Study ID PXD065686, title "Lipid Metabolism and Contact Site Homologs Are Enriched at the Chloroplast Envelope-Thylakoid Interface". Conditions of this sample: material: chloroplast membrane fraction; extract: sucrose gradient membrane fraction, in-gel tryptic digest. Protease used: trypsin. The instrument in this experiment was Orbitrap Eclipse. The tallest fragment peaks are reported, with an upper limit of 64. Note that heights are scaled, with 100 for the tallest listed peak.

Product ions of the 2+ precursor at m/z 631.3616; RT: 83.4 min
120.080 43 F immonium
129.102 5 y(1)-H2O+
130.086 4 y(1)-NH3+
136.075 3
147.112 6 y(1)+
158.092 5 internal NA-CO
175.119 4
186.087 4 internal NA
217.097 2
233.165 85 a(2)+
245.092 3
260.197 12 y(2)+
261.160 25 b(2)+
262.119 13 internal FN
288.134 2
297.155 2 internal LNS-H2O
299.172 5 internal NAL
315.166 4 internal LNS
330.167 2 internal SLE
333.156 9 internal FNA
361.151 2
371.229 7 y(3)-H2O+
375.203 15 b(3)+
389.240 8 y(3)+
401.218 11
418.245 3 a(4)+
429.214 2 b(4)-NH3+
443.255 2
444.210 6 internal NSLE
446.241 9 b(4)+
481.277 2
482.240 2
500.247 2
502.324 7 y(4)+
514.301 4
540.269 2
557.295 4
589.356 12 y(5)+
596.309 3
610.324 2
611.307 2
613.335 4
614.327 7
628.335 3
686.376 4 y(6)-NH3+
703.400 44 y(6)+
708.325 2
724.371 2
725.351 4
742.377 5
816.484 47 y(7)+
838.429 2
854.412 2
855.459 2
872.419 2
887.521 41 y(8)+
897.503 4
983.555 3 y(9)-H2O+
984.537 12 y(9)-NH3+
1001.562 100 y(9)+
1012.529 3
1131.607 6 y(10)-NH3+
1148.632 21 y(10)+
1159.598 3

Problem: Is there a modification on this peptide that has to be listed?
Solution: No, none to report.

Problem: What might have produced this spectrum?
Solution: IFNALNSLELK
Estimated confidence: 0.99
Other candidates: none found